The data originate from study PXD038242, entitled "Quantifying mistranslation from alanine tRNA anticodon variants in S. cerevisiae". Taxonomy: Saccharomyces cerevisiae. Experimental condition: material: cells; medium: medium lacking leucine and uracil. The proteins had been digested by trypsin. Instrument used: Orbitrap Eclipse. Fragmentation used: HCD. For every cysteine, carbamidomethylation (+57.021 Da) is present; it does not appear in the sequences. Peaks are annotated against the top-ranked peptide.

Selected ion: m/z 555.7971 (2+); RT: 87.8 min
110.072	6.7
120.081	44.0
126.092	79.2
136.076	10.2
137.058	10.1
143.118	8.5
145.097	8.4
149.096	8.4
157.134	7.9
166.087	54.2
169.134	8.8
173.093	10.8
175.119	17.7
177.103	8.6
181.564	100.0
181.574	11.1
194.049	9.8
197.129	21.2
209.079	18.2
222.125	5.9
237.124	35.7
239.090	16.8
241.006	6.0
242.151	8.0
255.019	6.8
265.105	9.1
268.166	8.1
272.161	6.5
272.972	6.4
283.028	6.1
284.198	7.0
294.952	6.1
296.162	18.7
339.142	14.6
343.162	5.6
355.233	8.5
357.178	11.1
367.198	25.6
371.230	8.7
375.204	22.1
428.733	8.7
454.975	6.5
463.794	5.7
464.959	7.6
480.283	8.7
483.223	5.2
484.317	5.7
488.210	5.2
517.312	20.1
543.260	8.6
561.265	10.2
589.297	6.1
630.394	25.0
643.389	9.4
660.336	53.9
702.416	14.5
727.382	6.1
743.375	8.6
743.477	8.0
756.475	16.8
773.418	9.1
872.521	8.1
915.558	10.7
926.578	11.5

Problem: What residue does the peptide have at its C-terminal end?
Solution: The residue is phenylalanine (F).

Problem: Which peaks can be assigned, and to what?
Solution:
m/z 126.09: Imm-K(ac)-NH3
m/z 166.09: y1
m/z 660.34: b6
m/z 120.08: Imm-F
m/z 237.12: y2
m/z 375.20: b3
m/z 357.18: int(K[+42.0106]AD)
m/z 561.27: b5
m/z 773.42: b7
m/z 428.73: b8-H2O++
m/z 177.10: a2
m/z 543.26: b5-H2O
m/z 143.12: Imm-K(ac)

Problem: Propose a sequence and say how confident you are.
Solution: GFK[+42.0106]ADVLTAF
Reliability: 98%

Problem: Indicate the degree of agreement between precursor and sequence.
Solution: theoretical_mz=555.7951; error=+3.5 ppm.